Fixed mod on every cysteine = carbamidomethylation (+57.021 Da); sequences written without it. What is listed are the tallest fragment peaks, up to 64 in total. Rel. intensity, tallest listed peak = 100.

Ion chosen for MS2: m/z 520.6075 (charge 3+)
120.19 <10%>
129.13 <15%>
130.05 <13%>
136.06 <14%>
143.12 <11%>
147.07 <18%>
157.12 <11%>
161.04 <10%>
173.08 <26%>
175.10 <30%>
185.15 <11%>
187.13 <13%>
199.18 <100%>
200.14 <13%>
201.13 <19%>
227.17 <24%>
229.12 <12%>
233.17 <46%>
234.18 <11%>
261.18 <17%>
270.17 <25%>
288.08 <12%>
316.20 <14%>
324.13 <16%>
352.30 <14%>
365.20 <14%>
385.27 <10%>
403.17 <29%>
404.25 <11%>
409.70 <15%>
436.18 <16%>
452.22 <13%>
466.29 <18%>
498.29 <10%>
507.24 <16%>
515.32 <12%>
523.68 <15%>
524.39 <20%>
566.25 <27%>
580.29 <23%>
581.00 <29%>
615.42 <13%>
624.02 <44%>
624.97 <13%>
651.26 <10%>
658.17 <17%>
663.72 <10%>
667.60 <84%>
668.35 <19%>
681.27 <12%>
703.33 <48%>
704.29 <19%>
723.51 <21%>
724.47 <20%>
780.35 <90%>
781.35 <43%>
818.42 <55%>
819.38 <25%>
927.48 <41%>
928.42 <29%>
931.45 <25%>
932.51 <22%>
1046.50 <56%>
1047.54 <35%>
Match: unidentified

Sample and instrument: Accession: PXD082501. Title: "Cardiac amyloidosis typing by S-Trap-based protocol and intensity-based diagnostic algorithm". The sample was sourced from Homo sapiens. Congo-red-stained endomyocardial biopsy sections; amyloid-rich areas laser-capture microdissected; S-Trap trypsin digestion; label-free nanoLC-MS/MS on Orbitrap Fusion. The sample: material: endomyocardial biopsy, amyloid-rich microdissected area; clinical group: cardiac amyloidosis; extract: S-Trap tryptic digest. Digestion: trypsin. Acquisition: HCD on Orbitrap Fusion. Fragment m/z values are accurate only to about 0.5.